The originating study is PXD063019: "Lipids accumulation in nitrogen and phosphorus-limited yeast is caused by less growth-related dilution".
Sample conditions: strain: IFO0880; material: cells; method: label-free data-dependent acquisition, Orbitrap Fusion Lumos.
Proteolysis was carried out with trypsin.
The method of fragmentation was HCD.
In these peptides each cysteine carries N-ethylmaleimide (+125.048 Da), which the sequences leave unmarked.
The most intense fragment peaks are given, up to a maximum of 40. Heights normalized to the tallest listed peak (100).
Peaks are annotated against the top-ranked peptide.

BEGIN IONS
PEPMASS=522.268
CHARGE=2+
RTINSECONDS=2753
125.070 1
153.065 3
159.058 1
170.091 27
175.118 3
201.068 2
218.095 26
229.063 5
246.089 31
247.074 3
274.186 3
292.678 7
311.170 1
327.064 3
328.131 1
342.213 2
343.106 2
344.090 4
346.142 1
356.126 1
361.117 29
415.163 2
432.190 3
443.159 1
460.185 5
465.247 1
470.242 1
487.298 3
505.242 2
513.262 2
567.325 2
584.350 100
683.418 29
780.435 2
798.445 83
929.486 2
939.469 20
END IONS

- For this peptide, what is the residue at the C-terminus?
  Arginine [R].

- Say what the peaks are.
  584.350 y5 | 798.445 y7 | 246.089 b2 | 361.117 b3 | 683.418 y6 | 218.095 a2 | 292.678 y5^2 | 460.185 b4 | 229.063 b2-NH3 | 344.090 b3-NH3 | 432.190 a4 | 175.118 y1 | 247.074 int(MD) | 487.298 y4 | 274.186 y2 | 567.325 y5-NH3 | 929.486 y8 | 780.435 y7-H2O | 513.262 precursor-H2O^2 | 342.213 y6^2 | 343.106 b3-H2O | 346.142 int(MDV) | 311.170 int(VPN) | 443.159 b4-NH3 | 465.247 y8^2

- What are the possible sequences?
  {"NMDVPNVVR": "99%"}

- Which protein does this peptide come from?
  Translation initiation factor 5A (Rt10032_c22g6560, A0A511KQB3, Rhodotorula toruloides), residues 59 to 67; the same sequence is also encoded elsewhere (other genes: 3).

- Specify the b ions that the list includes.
  b2, b3 and b4.